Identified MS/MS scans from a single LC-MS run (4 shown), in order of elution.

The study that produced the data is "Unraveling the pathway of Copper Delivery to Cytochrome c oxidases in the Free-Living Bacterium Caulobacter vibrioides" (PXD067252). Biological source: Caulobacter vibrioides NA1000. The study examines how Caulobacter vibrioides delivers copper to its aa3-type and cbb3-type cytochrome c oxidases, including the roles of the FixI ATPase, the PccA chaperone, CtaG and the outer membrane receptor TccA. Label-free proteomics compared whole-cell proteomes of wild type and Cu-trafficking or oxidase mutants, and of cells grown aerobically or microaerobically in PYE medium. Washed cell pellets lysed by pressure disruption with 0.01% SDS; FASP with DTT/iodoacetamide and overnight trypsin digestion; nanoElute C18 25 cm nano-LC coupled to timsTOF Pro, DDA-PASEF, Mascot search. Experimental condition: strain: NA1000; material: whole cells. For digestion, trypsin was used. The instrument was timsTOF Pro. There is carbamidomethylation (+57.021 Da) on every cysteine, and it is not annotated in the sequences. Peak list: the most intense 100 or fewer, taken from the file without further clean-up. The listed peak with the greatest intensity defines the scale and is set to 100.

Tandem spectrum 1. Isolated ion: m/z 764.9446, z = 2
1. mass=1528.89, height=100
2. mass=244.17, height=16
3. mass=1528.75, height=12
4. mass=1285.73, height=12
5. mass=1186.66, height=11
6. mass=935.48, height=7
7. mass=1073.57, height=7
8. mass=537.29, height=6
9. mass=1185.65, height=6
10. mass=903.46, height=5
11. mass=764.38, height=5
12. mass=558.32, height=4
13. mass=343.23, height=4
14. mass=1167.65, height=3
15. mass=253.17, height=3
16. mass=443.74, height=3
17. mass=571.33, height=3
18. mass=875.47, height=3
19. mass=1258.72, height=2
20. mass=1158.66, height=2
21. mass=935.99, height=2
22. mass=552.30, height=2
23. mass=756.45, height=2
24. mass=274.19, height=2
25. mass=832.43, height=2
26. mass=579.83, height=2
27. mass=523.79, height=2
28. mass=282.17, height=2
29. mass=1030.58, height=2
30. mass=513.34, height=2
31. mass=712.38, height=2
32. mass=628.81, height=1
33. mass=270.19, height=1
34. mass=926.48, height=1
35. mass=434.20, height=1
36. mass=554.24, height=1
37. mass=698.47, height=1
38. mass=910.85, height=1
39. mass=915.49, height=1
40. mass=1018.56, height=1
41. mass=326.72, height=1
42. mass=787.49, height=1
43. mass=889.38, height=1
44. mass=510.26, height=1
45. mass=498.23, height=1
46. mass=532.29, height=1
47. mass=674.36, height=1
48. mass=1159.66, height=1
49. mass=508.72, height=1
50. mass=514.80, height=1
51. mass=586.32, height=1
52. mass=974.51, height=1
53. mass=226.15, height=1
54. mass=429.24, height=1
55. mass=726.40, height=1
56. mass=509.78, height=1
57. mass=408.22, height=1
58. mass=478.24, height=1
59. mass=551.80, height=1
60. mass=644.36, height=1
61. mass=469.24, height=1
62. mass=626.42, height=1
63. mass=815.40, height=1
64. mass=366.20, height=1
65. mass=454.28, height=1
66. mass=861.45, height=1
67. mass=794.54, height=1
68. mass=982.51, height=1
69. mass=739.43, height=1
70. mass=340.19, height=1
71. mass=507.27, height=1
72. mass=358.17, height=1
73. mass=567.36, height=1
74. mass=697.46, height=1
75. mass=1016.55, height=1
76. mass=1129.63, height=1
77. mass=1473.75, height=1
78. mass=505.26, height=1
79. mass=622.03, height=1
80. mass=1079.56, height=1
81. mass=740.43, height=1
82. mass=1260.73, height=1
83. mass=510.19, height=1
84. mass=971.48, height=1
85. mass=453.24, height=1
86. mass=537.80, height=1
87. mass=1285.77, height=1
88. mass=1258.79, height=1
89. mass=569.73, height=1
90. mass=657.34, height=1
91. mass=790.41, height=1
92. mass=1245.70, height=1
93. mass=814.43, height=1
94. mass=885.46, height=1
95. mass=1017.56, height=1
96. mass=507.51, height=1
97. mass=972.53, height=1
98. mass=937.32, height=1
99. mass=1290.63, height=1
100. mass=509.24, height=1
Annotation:
- 1528.89: prec
- 244.17: y2
- 1285.73: b13
- 1186.66: b12
- 1073.57: b11
- 537.29: b11(2+)
- 903.46: b9
- 343.23: y3
- 253.17: b2-NH3
- 1158.66: a12
- 832.43: b8
- 513.34: y5
- 270.19: b2
- 532.29: b4
- 674.36: b6
- 1159.66: a12 13C
- 626.42: y6
- 815.40: b8-NH3
- 697.46: y7
- 1016.55: b10
- 657.34: b6-NH3
- 814.43: b8-H2O
- 885.46: b9-H2O
Matches:
* LRDFAAGTAIGIVPK (confidence 99%)
Modified residues: none
Calculated monoisotopic mass: 1527.8773 Da
Mass error: -1.7 ppm
Neutral mass: 1527.875 Da
Order taken from the database: L1-R2, D3-F4, G7-T8, P14-K15

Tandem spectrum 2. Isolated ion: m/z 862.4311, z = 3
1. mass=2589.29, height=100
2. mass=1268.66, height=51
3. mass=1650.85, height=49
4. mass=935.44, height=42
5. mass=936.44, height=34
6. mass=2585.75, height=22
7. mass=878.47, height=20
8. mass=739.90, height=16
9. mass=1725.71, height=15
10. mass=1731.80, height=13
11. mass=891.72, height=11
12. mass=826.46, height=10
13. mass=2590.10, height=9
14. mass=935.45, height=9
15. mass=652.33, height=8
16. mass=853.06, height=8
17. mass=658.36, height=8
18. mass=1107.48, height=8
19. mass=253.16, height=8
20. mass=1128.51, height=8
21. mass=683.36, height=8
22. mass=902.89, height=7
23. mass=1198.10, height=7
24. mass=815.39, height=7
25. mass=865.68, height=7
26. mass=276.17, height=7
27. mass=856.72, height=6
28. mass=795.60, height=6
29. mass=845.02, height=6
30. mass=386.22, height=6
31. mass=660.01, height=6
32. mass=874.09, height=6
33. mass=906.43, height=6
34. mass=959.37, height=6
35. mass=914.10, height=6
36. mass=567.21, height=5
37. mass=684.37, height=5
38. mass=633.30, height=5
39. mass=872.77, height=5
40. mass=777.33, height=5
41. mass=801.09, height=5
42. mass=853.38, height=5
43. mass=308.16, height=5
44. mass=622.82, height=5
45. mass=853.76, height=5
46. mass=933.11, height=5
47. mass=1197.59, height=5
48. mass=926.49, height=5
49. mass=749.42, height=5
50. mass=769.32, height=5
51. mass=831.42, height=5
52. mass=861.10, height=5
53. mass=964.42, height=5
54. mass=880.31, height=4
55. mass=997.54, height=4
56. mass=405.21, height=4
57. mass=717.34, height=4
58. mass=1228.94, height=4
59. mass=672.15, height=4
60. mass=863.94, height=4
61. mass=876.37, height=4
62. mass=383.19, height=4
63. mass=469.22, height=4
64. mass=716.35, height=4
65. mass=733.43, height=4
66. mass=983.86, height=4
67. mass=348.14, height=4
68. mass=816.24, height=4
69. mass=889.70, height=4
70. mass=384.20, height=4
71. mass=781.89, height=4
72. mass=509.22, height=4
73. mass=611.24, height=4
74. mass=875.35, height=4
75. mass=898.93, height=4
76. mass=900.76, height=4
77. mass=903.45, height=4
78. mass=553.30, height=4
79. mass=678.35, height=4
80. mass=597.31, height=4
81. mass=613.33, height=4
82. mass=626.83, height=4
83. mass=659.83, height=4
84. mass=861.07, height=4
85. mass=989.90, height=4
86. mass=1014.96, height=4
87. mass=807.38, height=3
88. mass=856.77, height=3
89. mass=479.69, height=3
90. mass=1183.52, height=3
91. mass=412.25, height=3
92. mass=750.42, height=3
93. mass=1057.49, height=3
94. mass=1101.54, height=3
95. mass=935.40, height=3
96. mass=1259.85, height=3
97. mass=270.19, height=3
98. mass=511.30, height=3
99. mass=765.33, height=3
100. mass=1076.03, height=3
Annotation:
- 1268.66: b11
- 1650.85: b15
- 935.44: y8
- 936.44: y8 13C
- 878.47: b8
- 739.90: b13(2+)
- 652.33: y5
- 1107.48: y10
- 253.16: b2-NH3
- 683.36: b12(2+)
- 1197.59: b22-NH3(2+)
- 749.42: b7
- 383.19: internal DPLG
- 553.30: b5
- 856.77: prec-NH3(3+)
- 750.42: b7 13C
- 270.19: b2
Matches:
* LRDPAPVEFKDPLGDPGEGFSWR (confidence 90%)
Modified residues: none
Calculated monoisotopic mass: 2584.2710 Da
Mass error: +0.2 ppm
Neutral mass: 2584.271 Da
Order taken from the database: L1-R2, D3-A5, P6-V7, F9-D11, G14-D15, P16-E18, G19-R23

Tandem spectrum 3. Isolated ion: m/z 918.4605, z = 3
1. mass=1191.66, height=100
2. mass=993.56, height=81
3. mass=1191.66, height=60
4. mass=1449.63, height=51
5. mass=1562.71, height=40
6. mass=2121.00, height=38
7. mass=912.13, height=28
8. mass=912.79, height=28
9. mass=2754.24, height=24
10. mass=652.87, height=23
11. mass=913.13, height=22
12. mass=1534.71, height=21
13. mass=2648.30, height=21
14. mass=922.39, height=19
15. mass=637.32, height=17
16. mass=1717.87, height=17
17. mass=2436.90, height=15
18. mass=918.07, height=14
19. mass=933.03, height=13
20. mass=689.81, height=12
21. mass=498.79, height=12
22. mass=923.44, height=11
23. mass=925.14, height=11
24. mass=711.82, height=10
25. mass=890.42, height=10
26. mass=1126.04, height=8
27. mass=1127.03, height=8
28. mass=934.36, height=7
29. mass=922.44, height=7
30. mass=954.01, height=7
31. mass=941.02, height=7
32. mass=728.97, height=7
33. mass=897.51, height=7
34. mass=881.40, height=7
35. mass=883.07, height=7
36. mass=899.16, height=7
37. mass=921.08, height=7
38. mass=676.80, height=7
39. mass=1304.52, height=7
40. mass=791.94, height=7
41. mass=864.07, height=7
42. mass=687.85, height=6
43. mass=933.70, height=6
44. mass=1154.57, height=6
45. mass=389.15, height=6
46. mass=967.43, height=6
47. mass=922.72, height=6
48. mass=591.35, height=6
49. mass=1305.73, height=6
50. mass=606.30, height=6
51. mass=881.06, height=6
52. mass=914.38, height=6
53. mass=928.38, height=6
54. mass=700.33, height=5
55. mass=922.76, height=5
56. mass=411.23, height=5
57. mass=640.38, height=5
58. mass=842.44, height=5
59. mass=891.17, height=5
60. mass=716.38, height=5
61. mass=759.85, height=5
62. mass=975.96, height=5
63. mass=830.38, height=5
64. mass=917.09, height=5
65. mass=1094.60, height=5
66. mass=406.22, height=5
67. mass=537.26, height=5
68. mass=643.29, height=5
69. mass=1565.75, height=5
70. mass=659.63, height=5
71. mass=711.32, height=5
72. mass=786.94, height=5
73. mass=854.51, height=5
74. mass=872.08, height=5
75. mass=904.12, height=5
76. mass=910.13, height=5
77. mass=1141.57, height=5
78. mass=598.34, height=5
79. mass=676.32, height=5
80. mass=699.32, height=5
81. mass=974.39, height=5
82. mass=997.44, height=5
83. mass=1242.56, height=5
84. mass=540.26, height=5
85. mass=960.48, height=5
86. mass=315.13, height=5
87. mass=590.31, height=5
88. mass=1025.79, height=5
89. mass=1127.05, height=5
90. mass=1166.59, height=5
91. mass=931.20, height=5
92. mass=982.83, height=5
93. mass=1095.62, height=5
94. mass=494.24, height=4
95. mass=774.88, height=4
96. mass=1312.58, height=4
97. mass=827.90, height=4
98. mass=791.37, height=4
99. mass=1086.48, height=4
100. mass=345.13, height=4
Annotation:
- 993.56: y9
- 1191.66: y11
- 1449.63: b12
- 1562.71: b13
- 912.79: prec-NH3(3+)
- 652.87: y12(2+)
- 913.13: prec-NH3(3+) 13C
- 1534.71: a13
- 637.32: internal PPVVED
- 689.81: b11(2+)
- 591.35: internal PTPPVV
- 830.38: b14(2+)
- 1094.60: y10
- 406.22: b3-NH3
- 1141.57: b20(2+)
- 1086.48: b9
Matches:
* FKFTFDDGQYEALPTPPVVEDPLK (confidence 90%)
Modified residues: none
Calculated monoisotopic mass: 2752.3636 Da
Mass error: -1.4 ppm
Neutral mass: 2752.360 Da
Order taken from the database: F1-Q9, Y10-E11, P16-E20, D21-K24

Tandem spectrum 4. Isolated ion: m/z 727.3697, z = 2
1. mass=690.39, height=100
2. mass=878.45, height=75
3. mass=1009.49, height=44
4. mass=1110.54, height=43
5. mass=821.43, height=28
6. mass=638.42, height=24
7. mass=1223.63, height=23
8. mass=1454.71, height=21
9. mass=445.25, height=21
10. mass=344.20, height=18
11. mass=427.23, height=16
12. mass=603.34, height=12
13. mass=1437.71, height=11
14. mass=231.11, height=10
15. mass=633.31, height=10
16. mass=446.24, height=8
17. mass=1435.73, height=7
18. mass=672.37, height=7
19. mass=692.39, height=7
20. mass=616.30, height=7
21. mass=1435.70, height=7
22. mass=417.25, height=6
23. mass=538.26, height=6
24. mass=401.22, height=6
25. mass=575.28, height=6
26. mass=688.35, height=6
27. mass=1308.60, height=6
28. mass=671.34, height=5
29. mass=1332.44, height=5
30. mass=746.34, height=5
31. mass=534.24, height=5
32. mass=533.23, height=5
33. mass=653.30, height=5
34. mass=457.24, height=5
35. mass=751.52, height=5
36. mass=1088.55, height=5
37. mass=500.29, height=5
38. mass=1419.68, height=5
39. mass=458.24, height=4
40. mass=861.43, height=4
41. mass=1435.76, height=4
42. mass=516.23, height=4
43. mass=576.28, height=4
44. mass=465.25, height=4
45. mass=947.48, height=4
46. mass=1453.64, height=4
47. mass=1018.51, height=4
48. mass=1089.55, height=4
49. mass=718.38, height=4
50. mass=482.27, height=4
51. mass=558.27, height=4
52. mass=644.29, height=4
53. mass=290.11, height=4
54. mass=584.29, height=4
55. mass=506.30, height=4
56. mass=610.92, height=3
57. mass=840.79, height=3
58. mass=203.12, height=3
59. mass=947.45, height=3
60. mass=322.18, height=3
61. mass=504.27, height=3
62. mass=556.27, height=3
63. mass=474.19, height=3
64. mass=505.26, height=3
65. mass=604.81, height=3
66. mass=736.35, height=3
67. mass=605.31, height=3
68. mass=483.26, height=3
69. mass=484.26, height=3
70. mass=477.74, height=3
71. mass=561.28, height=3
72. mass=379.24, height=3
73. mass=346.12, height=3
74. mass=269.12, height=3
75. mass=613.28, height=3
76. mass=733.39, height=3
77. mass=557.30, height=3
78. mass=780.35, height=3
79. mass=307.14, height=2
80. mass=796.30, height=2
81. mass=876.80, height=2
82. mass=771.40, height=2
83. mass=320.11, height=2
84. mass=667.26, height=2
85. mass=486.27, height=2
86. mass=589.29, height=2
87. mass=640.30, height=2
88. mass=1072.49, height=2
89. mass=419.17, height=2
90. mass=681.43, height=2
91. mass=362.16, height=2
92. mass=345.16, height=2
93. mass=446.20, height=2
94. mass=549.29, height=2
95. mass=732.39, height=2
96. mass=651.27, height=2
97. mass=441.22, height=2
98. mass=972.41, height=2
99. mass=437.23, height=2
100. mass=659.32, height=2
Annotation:
- 690.39: y6
- 878.45: y8
- 1009.49: y9
- 1110.54: y10
- 821.43: y7
- 1223.63: y11
- 445.25: b4
- 344.20: b3
- 427.23: b4-H2O
- 231.11: b2
- 633.31: b6
- 672.37: y6-H2O
- 417.25: a4
- 746.34: b7-H2O
- 861.43: y8-NH3
- 718.38: prec-H2O(2+)
- 558.27: b5-H2O
- 290.11: internal TMG
- 506.30: y4
- 203.12: a2
- 322.18: y2
- 505.26: y9(2+)
- 605.31: a6
- 320.11: internal MGM
Matches:
* MVLTMGMPSAIFR (confidence 99%)
Modified residues: none
Calculated monoisotopic mass: 1452.7291 Da
Mass error: -2.9 ppm
Neutral mass: 1452.725 Da
Order taken from the database: M1-V2, P8-S9, A10-I11, F12-R13